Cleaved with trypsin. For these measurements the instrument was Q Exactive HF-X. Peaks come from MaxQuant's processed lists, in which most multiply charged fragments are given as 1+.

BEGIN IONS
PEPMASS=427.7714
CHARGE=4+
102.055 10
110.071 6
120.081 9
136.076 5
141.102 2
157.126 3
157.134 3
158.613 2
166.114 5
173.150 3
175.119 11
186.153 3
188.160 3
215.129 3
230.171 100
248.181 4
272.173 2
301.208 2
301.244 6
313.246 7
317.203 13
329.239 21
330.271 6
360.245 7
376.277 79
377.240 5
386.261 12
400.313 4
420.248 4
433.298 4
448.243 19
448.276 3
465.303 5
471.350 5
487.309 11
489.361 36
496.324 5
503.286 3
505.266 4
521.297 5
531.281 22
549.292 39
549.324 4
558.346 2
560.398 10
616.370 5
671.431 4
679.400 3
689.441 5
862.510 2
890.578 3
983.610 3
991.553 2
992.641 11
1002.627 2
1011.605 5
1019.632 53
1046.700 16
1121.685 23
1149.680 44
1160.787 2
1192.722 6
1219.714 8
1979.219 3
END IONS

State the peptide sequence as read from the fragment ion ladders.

A neutral mass of 1707.056 Da follows from the precursor at m/z 427.7714 with charge 4+.

y series, read from the C-terminus, starting from water plus a proton (19.018):
y1 376.277: +357.259 = K(+229.16)
y2 489.361: +113.084 = L/I
y3 560.398: +71.037 = A
y4 689.441: +129.043 = E
y5 1046.700: +357.259 = K(+229.16)
The last y ion falls 661.36 short of MH+, which corresponds to an unresolved gap

b series, reading in from the N-terminus, initial value a proton (1.007):
b1 317.203: +316.196 = S with the terminal +229.16
b2 448.243: +131.040 = M
b3 549.292: +101.049 = T
b5 1019.632: +470.340 = perhaps K(+229.16) + L/I (order unknown)
b7 1219.714: +200.082 = perhaps A + E (order unknown)
Last b ion to MH+ minus water: 470.34 = perhaps K(+229.16) + L/I (order unknown)

Joining the ladders at b 549.292 and y 1046.700: 113.08 = L/I

The sequence assigned to this spectrum is [TMT6plex]-SMTLK[TMT6plex]EAIK[TMT6plex], and its computed mass is 1707.057 Da. The steps do not tell L from I, so the letters chosen there are not shown by the ladders.

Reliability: 0.99
Fragment assignments:
y1: 376.277
y2: 489.361
y3: 560.398
y4: 689.441
y5: 1046.700
b1: 317.203
b2: 448.243
b3: 549.292
b5: 1019.632
b7: 1219.714
y2-H2O: 471.350
y4-H2O: 671.431
b3-H2O: 531.281
a2: 420.248
a3: 521.297
K[TMT6plex]E internal: 487.309
K[TMT6plex]EA internal: 558.346
imm. E: 102.055
cleaved tag: 230.171